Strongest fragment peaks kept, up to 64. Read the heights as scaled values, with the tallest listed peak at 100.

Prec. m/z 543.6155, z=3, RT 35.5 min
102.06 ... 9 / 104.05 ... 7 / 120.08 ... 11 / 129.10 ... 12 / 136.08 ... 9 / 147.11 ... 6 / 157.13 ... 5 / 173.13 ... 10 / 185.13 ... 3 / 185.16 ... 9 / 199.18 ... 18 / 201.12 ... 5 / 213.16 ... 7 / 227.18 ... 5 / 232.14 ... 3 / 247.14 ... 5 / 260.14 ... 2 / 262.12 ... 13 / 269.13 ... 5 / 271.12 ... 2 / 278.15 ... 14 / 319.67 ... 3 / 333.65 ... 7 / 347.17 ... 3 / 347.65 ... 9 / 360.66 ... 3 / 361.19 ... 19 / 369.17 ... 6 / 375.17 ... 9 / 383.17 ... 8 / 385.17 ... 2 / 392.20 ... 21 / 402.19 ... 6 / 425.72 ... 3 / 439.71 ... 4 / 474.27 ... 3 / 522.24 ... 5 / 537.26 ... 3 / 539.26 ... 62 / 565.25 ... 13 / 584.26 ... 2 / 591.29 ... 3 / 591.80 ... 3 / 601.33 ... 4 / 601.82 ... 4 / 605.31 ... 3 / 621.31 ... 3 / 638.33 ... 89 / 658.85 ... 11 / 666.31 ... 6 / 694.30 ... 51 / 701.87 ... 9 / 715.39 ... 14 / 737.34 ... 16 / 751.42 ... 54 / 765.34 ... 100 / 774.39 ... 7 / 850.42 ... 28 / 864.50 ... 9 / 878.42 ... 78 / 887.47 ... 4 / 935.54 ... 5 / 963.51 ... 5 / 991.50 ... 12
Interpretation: MRNYEALIVFNMK (almost certain)
Modifications: none
Molecular formula: C73H117N19O19S2
Mass error: +2.0 ppm
Share of listed intensity explained: 87%
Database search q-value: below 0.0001
Protein: Small ribosomal subunit protein bS6 (rpsF, B2UL25)
Taxon: Akkermansia muciniphila
Observed mass: 1627.825 Da
Labelled peaks:
102.06 ... 9 <imm(E)> / 104.05 ... 7 <imm(M)> / 120.08 ... 11 <imm(F)> / 129.10 ... 12 <y1-H2O> / 136.08 ... 9 <imm(Y)> / 147.11 ... 6 <y1> / 157.13 ... 5 <int. AL-CO> / 173.13 ... 10 <none> / 185.13 ... 3 <int. AL> / 185.16 ... 9 <int. IV-CO> / 199.18 ... 18 <int. LI-CO> / 201.12 ... 5 <none> / 213.16 ... 7 <int. IV> / 227.18 ... 5 <int. LI> / 232.14 ... 3 <none> / 247.14 ... 5 <int. VF> / 260.14 ... 2 <y2-H2O> / 262.12 ... 13 <int. FN> / 269.13 ... 5 <none> / 271.12 ... 2 <b2-NH3> / 278.15 ... 14 <y2> / 319.67 ... 3 <y5^2+> / 333.65 ... 7 <none> / 347.17 ... 3 <none> / 347.65 ... 9 <b5^2+> / 360.66 ... 3 <none> / 361.19 ... 19 <int. VFN> / 369.17 ... 6 <none> / 375.17 ... 9 <y3-NH3> / 383.17 ... 8 <b6^2+> / 385.17 ... 2 <b3-NH3> / 392.20 ... 21 <y3> / 402.19 ... 6 <b3> / 425.72 ... 3 <none> / 439.71 ... 4 <b7^2+> / 474.27 ... 3 <int. IVFN> / 522.24 ... 5 <y4-NH3> / 537.26 ... 3 <a4> / 539.26 ... 62 <y4> / 565.25 ... 13 <b4> / 584.26 ... 2 <none> / 591.29 ... 3 <none> / 591.80 ... 3 <none> / 601.33 ... 4 <none> / 601.82 ... 4 <none> / 605.31 ... 3 <none> / 621.31 ... 3 <none> / 638.33 ... 89 <y5> / 658.85 ... 11 <none> / 666.31 ... 6 <a5> / 694.30 ... 51 <b5> / 701.87 ... 9 <none> / 715.39 ... 14 <none> / 737.34 ... 16 <a6> / 751.42 ... 54 <y6> / 765.34 ... 100 <b6> / 774.39 ... 7 <none> / 850.42 ... 28 <a7> / 864.50 ... 9 <y7> / 878.42 ... 78 <b7> / 887.47 ... 4 <none> / 935.54 ... 5 <y8> / 963.51 ... 5 <a8> / 991.50 ... 12 <b8>

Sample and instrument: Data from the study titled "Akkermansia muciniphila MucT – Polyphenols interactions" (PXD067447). Origin (species): Akkermansia muciniphila ATCC BAA-835. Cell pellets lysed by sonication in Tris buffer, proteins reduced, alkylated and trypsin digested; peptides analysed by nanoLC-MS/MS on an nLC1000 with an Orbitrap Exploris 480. Sample conditions: strain: MucT (ATCC BAA-835); material: cells; medium: basal medium; treatment: vehicle control; time: 21 h. Digestion protease: trypsin. The mass spectrometer used was Orbitrap Exploris 480, with HCD as the fragmentation method.